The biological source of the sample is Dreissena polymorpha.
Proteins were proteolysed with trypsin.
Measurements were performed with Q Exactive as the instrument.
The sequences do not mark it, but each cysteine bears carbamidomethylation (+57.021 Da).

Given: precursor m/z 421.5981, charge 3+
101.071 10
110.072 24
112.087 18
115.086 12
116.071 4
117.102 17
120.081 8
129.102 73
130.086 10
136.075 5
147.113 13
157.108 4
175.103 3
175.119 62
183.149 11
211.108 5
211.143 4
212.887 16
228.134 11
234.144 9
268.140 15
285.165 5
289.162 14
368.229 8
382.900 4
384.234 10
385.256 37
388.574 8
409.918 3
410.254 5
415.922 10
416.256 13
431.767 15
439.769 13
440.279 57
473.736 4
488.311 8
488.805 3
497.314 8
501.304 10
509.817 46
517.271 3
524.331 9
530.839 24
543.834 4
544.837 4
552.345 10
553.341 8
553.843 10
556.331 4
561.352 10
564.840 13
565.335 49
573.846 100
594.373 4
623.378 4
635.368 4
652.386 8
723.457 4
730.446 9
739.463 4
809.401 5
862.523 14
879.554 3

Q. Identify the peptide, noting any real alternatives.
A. VQRPIQRPIR
Match probability: 99%

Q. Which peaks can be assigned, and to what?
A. 175.119: y1 +R, 385.256: y3 +PI, 879.554: y7, 440.279: y7(2+), 388.574: y9(3+) +QR, 228.134: b2 +VQ, 384.234: b3 +R, 594.373: b5 +PI, 439.769: b7(2+) +QR, 544.837: b9(2+) +PI, 157.108: y1-H2O, 368.229: y3-NH3, 524.331: y4-NH3, 652.386: y5-NH3, 862.523: y7-NH3, 431.767: y7-NH3(2+), 509.817: y8-NH3(2+), 573.846: y9-NH3(2+), 211.108: b2-NH3, 415.922: prec-NH3(3+), 183.149: PI-CO internal, 211.143: PI internal, 285.165: QR internal, 101.071: imm Q, 112.087: imm R-NH3, 416.256: prec-NH3(3+) M+1